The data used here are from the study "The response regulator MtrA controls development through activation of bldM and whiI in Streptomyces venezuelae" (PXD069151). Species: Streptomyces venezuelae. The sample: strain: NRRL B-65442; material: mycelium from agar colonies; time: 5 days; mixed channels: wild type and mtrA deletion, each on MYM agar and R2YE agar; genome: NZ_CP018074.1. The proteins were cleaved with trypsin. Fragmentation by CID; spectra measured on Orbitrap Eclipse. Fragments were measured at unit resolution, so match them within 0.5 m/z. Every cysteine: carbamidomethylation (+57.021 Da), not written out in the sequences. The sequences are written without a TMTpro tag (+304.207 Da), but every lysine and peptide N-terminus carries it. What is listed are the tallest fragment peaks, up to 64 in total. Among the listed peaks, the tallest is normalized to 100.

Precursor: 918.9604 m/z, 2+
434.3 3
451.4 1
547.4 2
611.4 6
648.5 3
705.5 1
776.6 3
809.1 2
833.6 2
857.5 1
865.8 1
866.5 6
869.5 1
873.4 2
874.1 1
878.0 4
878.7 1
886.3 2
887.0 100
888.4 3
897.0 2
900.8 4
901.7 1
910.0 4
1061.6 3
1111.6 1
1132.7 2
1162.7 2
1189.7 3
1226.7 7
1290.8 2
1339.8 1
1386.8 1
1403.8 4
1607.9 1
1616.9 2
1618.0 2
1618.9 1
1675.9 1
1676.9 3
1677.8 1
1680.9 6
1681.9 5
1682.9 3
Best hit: ELTGAGM(+15.99)MDCK - low; or ELTGAGMM(+15.99)DCK - low
These differ only in where the modification sits.
Source protein: Elongation factor Ts (tsf, A0A5P2AMX8)
Residues: 14-24
Protein's organism: Streptomyces venezuelae
Observed mass: 1835.906 Da
Peak assignments (best match): 451.4: y1 +K | 611.4: y2 +C | 857.5: y4 +MD | 1061.6: y6 +GM(+15.99) | 1189.7: y8 +GA | 1290.8: y9 +T | 1403.8: y10 +L | 547.4: b2 +EL | 648.5: b3 +T | 705.5: b4 +G | 776.6: b5 +A | 1226.7: b9 | 910.0: parent-18^2+